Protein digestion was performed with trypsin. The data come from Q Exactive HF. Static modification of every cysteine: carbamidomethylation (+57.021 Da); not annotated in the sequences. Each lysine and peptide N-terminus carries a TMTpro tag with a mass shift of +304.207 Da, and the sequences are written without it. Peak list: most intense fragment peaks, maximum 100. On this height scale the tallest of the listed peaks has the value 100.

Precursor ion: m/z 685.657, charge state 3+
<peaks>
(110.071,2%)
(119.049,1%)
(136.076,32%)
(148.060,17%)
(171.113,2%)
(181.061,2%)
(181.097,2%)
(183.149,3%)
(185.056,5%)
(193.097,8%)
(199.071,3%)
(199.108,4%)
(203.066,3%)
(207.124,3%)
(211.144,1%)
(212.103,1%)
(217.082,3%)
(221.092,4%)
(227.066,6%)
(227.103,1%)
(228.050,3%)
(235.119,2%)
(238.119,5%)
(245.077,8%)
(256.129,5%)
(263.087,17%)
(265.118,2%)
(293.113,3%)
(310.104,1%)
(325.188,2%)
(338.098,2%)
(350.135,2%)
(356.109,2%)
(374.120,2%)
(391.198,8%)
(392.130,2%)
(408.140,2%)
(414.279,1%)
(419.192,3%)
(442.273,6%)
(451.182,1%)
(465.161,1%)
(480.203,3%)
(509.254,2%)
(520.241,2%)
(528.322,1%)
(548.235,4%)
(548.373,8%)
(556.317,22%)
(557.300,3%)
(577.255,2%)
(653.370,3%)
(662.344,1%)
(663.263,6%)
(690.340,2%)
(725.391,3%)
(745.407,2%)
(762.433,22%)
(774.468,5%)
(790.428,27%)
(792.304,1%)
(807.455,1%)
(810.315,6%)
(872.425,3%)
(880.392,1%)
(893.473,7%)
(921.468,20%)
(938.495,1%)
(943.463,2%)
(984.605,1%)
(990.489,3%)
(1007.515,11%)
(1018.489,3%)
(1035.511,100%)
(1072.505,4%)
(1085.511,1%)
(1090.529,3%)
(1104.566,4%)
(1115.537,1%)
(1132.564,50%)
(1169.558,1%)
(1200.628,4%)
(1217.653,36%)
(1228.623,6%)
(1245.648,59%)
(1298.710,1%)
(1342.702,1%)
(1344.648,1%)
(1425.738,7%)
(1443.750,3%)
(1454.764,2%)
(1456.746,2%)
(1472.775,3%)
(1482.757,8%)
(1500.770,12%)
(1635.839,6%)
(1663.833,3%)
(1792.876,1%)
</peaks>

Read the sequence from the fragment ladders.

The precursor ion (m/z 685.657, charge 3+) has a neutral mass of 2053.949 Da.

y series (read from the C-terminus; start 19.018, water plus a proton):
y1 148.060: +129.042 = E
y2 263.087: +115.027 = D
y3 392.130: +129.043 = E
y 810.315: +418.185 = a gap that this step does not resolve
Taking the last y ion from MH+ leaves 1244.64 = a gap that this step does not resolve

b series, N-terminal end first, starting from the mass of a proton (1.007):
b1 442.273: +441.266 = H with the terminal +304.21
b2 556.317: +114.044 = N
b3 653.370: +97.053 = P
b4 790.428: +137.058 = H
b5 921.468: +131.040 = M
b6 1035.511: +114.043 = N
b7 1132.564: +97.053 = P
b8 1245.648: +113.084 = L/I
b9 1342.702: +97.054 = P
b10 1443.750: +101.048 = T
b11 1500.770: +57.020 = G
b12 1663.833: +163.063 = Y
b13 1792.876: +129.043 = E
Subtract the last b ion from the whole peptide (MH+, less water): 244.07 = a gap consistent with D + E, or M(+15.99) + P

Matched peptide: HNPHMNPLPTGYEDE. Calculated mass: 2053.949 Da. These steps cannot tell L from I.

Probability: 0.99
Peak identities: Imm-H = 110.071, Imm-Y = 136.076, y1 = 148.060, internal PT-CO = 171.113, internal PT-H2O = 181.097, internal PL-CO = 183.149, internal GY-CO = 193.097, internal PT = 199.108, internal PH-CO = 207.124, internal PL = 211.144, internal NP = 212.103, internal GY = 221.092, internal PH = 235.119, internal PTG-H2O = 238.119, y2-H2O = 245.077, internal PTG = 256.129, y2 = 263.087, internal YE-CO = 265.118, internal YE = 293.113, internal NPL = 325.188, internal GYE = 350.135, y3-H2O = 374.120, y3 = 392.130, internal YED = 408.140, a1 = 414.279, internal PTGY = 419.192, b1 = 442.273, internal TGYE = 451.182, internal GYED = 465.161, internal NPHM = 480.203, b6-H2O++ = 509.254, a2 = 528.322, internal PTGYE = 548.235, b2 = 556.317, internal PHMNP = 577.255, b3 = 653.370, internal PTGYED = 663.263, internal PHMNPL = 690.340, a4 = 762.433, b4 = 790.428, y7-H2O = 792.304, y7 = 810.315, a5 = 893.473, b5 = 921.468, a6 = 1007.515, b6-NH3 = 1018.489, b6 = 1035.511, a7 = 1104.566, b7-NH3 = 1115.537, b7 = 1132.564, a8 = 1217.653, b8-NH3 = 1228.623, b8 = 1245.648, b9 = 1342.702, b10-H2O = 1425.738, b10 = 1443.750, a11 = 1472.775, b11-H2O = 1482.757, b11 = 1500.770, a12 = 1635.839, b12 = 1663.833, b13 = 1792.876